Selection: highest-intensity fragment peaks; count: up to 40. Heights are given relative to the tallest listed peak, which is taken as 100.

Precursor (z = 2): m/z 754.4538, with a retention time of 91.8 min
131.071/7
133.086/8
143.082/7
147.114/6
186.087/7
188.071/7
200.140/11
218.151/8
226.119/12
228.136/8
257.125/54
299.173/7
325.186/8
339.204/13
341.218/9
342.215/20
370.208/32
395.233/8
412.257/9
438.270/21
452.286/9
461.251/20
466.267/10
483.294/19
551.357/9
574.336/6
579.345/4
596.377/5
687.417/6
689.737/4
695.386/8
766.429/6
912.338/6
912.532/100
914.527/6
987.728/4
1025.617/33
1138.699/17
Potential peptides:
  AANLLLPQLIGWAK, probability 99%
Mods: none; Calculated mass: 1506.8922 Da; Mass error: +0.5 ppm; Intensity explained: 82%; Bonds covered: 10 of 13; Taxon: Plasmodium falciparum; Observed mass: 1506.893 Da
Peak annotations:
- 143.082: b2
- 147.114: y1
- 186.087: int(AN)
- 200.140: y2-18
- 218.151: y2
- 226.119: int(PQ)
- 228.136: int(NL)
- 257.125: b3
- 299.173: int(ANL)
- 339.204: int(LPQ)
- 341.218: int(NLL)
- 342.215: a4
- 370.208: b4
- 412.257: int(ANLL)
- 452.286: int(LLPQ)
- 461.251: y4
- 466.267: b5-17
- 483.294: b5
- 574.336: y5
- 579.345: b6-17
- 596.377: b6
- 687.417: y6
- 695.386: int(PQLIGW)
- 912.532: y8
- 1025.617: y9
- 1138.699: y10

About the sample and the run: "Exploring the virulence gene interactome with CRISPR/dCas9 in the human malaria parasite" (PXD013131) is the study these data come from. Source organism: Plasmodium falciparum 3D7. Experimental condition: strain: 3D7. Protease for the digest: trypsin. Recorded with HCD fragmentation (instrument: Q Exactive HF-X).